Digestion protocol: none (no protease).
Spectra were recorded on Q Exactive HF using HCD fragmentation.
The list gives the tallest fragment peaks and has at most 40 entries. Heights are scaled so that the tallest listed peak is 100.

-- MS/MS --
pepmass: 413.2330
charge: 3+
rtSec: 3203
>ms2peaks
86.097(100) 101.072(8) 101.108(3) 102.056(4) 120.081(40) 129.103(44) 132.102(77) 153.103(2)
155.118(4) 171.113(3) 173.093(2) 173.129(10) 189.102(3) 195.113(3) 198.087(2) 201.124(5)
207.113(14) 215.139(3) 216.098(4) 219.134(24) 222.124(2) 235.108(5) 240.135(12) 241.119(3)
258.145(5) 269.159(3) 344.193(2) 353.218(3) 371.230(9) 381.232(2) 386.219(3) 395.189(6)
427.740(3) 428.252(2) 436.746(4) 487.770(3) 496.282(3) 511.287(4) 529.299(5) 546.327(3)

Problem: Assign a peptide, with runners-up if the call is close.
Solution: KEIGTKQSFSL [99%]

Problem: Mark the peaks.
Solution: 132.102 -> y1; 219.134 -> y2; 258.145 -> b2; 371.230 -> b3; 428.252 -> b4; 529.299 -> b5; 436.746 -> b8^2; 201.124 -> y2-H2O; 240.135 -> b2-H2O; 241.119 -> b2-NH3; 353.218 -> b3-H2O; 511.287 -> b5-H2O; 427.740 -> b8-H2O^2; 101.108 -> a1; 171.113 -> internal IG; 198.087 -> internal QS-H2O; 207.113 -> internal SF-CO; 216.098 -> internal QS; 235.108 -> internal SF; 344.193 -> internal KQS; 86.097 -> Imm-L/I; 101.072 -> Imm-Q; 102.056 -> Imm-E; 120.081 -> Imm-F

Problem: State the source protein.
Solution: Protein mono-ADP-ribosyltransferase PARP4 (PARP4, Q9UKK3), residues 775 to 785.

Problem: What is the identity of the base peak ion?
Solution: The peak at m/z 86.097 is assigned to Imm-L/I, which represents the immonium ion of leucine or isoleucine.

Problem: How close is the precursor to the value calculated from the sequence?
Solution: The computed m/z is 413.2311; the error is therefore +4.7 ppm.

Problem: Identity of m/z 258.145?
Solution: Assignment for m/z 258.145: b2, i.e. the first 2 residues (KE), charge 1+.